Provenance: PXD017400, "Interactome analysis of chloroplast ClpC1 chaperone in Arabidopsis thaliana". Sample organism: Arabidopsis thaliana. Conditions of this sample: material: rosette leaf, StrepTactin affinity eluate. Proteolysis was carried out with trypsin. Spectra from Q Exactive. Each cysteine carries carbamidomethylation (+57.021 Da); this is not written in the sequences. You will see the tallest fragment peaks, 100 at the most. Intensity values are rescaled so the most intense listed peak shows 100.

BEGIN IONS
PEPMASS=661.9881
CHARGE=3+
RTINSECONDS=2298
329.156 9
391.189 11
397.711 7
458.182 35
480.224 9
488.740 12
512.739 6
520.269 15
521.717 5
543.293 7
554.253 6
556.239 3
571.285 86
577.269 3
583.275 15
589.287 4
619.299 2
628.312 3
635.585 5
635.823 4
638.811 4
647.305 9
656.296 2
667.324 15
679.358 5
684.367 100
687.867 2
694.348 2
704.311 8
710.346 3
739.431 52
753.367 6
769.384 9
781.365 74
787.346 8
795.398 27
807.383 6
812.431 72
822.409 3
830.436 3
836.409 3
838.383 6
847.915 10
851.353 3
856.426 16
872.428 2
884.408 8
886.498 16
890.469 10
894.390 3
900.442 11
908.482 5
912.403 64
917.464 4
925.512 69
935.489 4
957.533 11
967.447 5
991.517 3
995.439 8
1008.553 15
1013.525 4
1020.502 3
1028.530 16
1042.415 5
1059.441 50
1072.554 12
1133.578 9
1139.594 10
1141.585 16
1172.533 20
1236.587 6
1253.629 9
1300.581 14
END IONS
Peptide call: AHPDVFNMM(+15.99)LQILED(-18.01)GR, 0.80
Ion assignments:
ion	m/z
y3	329.156
b7++	391.189
y7-H2O++	397.711
b9-NH3++	521.717
y5-NH3	554.253
y5	571.285
b6	667.324
y6	684.367
internal PDVFNM	704.311
a7	753.367
b7	781.365
y7-NH3	795.398
y7	812.431
a8	884.408
b8-H2O	894.390
y8-NH3	908.482
b8	912.403
y8	925.512
b9-CH4SO	995.439
y9-CH4SO	1008.553
b9-NH3	1042.415
b9	1059.441
y9	1072.554
y10-CH4SO	1139.594
b10	1172.533
b11-CH4SO	1236.587
y11-CH4SO	1253.629
b11	1300.581